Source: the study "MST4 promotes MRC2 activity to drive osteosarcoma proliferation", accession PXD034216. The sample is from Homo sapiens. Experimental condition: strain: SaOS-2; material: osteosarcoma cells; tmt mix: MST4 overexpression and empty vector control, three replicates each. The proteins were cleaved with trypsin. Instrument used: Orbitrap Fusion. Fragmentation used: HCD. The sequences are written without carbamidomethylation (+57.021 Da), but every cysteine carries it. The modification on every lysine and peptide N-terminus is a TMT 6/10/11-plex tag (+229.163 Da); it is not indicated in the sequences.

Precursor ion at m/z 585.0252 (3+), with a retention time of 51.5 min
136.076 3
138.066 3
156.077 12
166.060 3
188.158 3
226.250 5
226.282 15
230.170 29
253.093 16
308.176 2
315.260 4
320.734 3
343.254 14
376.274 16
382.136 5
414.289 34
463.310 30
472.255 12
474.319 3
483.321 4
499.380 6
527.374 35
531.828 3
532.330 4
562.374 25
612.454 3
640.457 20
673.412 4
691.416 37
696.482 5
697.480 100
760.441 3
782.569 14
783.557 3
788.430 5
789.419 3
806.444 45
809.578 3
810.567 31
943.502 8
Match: LAILGIHN[Deamidated]EVSK
Conf.: very high, 99%
Runners-up: none close
Elemental formula: C74[13C]8H139N17[15N]2O22
Matched intensity: 88%
Backbone bonds with an ion: 11 of 11
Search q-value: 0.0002
Observed mass: 1752.054 Da
Order not shown by the fragments: none
Fragment ions:
136.076 3 n/a
138.066 3 n/a
156.077 12 n/a
166.060 3 n/a
188.158 3 n/a
226.250 5 n/a
226.282 15 n/a
230.170 29 tag ion
253.093 16 int(HN[Deamidated])
308.176 2 n/a
315.260 4 a1
320.734 3 n/a
343.254 14 b1
376.274 16 y1
382.136 5 int(HN[Deamidated]E)
414.289 34 b2
463.310 30 y2
472.255 12 y6^2
474.319 3 b7^2
483.321 4 n/a
499.380 6 a3
527.374 35 b3
531.828 3 b8^2
532.330 4 b8^2 iso1
562.374 25 y3
612.454 3 n/a
640.457 20 b4
673.412 4 y4-H2O
691.416 37 y4
696.482 5 n/a
697.480 100 b5
760.441 3 n/a
782.569 14 a6
783.557 3 n/a
788.430 5 y5-H2O
789.419 3 y5-NH3
806.444 45 y5
809.578 3 n/a
810.567 31 b6
943.502 8 y6